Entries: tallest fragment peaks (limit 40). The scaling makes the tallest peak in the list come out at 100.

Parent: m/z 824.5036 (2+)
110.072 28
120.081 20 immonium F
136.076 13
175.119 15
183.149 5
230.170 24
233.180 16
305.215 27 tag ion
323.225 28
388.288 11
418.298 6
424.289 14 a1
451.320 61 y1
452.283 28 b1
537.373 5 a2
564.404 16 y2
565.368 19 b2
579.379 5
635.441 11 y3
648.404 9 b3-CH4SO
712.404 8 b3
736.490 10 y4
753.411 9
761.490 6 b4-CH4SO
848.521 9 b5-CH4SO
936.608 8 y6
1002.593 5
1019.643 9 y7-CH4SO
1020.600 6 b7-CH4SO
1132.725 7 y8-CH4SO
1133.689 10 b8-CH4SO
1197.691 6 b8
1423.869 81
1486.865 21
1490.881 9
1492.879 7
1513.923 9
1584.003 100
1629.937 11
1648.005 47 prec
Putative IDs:
  [+304.2071]-FLM[+15.9949]LSTAIK[+304.2071] - secure
Monoisotopic mass: 1646.9926 Da
Error: +0.0 ppm
Explained intensity: 45%
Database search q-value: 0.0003
Protein's organism: Python bivittatus
Observed mass: 1646.993 Da
Residues the ladder does not order: L4-S5

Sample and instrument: Origin (species): Python bivittatus. Sample conditions: material: heart ventricle tissue; mixed: pooled feeding timepoints (TMT multiplex). Protease for the digest: trypsin. Spectrometer: Q Exactive HF-X. The peak lists were processed by MaxQuant, which moves fragments of known charge to their 1+ m/z.